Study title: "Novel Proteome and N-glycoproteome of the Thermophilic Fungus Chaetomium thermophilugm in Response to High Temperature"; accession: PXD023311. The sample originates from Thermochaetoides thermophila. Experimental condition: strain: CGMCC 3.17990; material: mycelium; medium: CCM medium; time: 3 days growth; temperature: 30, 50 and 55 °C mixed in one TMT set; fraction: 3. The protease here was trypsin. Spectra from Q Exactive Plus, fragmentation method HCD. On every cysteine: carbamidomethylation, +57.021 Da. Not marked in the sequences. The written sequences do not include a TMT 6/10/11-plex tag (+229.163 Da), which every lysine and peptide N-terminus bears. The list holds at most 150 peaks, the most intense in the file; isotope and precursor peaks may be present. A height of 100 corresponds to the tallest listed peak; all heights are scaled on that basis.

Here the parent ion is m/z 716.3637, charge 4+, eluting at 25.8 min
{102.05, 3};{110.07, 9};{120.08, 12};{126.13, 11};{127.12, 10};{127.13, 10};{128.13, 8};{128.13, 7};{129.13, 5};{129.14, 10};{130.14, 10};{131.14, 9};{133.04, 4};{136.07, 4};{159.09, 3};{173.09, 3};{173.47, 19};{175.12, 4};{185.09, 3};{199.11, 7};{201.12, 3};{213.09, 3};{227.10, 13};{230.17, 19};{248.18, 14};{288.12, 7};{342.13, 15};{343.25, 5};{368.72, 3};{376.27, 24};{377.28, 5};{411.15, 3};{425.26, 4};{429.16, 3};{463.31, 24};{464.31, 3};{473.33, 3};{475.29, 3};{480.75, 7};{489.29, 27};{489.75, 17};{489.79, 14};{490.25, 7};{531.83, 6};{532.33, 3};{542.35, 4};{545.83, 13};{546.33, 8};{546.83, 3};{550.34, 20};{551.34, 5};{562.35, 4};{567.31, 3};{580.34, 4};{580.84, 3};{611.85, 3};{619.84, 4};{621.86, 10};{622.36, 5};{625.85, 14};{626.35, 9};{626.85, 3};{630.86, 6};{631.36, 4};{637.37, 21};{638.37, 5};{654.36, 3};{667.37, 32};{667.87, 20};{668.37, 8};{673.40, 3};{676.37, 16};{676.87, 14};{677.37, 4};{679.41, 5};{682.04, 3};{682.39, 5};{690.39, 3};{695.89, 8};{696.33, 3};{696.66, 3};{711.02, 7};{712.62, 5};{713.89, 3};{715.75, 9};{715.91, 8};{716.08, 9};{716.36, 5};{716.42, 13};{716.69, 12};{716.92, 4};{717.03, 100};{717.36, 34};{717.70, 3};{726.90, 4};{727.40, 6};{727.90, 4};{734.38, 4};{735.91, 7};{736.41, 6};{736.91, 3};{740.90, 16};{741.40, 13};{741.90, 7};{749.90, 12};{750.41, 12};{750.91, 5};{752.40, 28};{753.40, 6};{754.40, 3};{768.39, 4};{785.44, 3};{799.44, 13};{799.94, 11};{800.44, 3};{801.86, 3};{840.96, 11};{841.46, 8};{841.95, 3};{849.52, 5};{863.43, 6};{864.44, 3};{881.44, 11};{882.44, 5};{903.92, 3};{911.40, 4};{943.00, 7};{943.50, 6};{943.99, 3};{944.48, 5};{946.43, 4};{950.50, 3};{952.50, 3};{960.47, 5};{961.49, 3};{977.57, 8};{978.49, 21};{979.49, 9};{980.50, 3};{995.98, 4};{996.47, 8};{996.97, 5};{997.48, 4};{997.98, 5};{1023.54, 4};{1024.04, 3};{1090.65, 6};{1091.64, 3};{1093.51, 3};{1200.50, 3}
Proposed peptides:
#1 LGAAHGLQICTFVTADPEDSSSK (confidence 90%)
Modifications: only the fixed ones; Precursor mass error: -13.2 ppm; Bonds covered: 19 of 22; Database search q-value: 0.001; Protein match: Putative FAD binding protein (CTHT_0003860, G0RZR1); Organism: Chaetomium thermophilum; Neutral mass: 2861.426 Da; Residues whose order the peaks leave open: G2-A4, T14-A15
Assigned peaks:
m/z 376.27: y1
m/z 463.31: y2
m/z 550.34: y3
m/z 637.37: y4
m/z 752.40: y5
m/z 881.44: y6
m/z 978.49: y7
m/z 489.75: y7^2
m/z 1093.51: y8
m/z 343.25: b1
m/z 542.35: b4
m/z 679.41: b5
m/z 368.72: b6^2
m/z 849.52: b7
m/z 425.26: b7^2
m/z 977.57: b8
m/z 489.29: b8^2
m/z 1090.65: b9
m/z 545.83: b9^2
m/z 625.85: b10^2
m/z 676.37: b11^2
m/z 749.90: b12^2
m/z 799.44: b13^2
m/z 943.00: b16^2
m/z 734.38: y5-H2O
m/z 863.43: y6-H2O
m/z 960.47: y7-H2O
m/z 480.75: y7-H2O^2
m/z 667.37: b11-H2O^2
m/z 740.90: b12-H2O^2
m/z 840.96: b14-H2O^2
m/z 173.09: int. TA
m/z 185.09: int. DP-CO
m/z 199.11: int. PE-CO
m/z 201.12: int. VT
m/z 213.09: int. DP
m/z 227.10: int. PE
m/z 288.12: int. TAD
m/z 342.13: int. DPE
m/z 429.16: int. PEDS
m/z 102.05: Imm-E
m/z 110.07: Imm-H
m/z 120.08: Imm-F
m/z 133.04: Imm-C(cam)
m/z 230.17: cleaved tag
m/z 126.13: reporter
m/z 127.12: reporter
m/z 127.13: reporter
m/z 128.13: reporter
m/z 128.13: reporter
m/z 129.13: reporter
m/z 129.14: reporter
m/z 130.14: reporter
m/z 131.14: reporter
m/z 377.28: y1 isotope
m/z 464.31: y2 isotope
m/z 489.79: b8^2 isotope
m/z 490.25: y7^2 isotope
m/z 546.33: b9^2 isotope
m/z 546.83: b9^2 2nd isotope
m/z 551.34: y3 isotope
m/z 626.35: b10^2 isotope
m/z 626.85: b10^2 2nd isotope
m/z 638.37: y4 isotope
m/z 667.87: b11-H2O^2 isotope
m/z 668.37: b11-H2O^2 2nd isotope
m/z 676.87: b11^2 isotope
m/z 677.37: b11^2 2nd isotope
m/z 741.40: b12-H2O^2 isotope
m/z 741.90: b12-H2O^2 2nd isotope
m/z 750.41: b12^2 isotope
m/z 750.91: b12^2 2nd isotope
m/z 753.40: y5 isotope
m/z 754.40: y5 2nd isotope
m/z 799.94: b13^2 isotope
m/z 800.44: b13^2 2nd isotope
m/z 841.46: b14-H2O^2 isotope
m/z 841.95: b14-H2O^2 2nd isotope
m/z 882.44: y6 isotope
m/z 943.50: b16^2 isotope
m/z 943.99: b16^2 2nd isotope
m/z 979.49: y7 isotope
m/z 980.50: y7 2nd isotope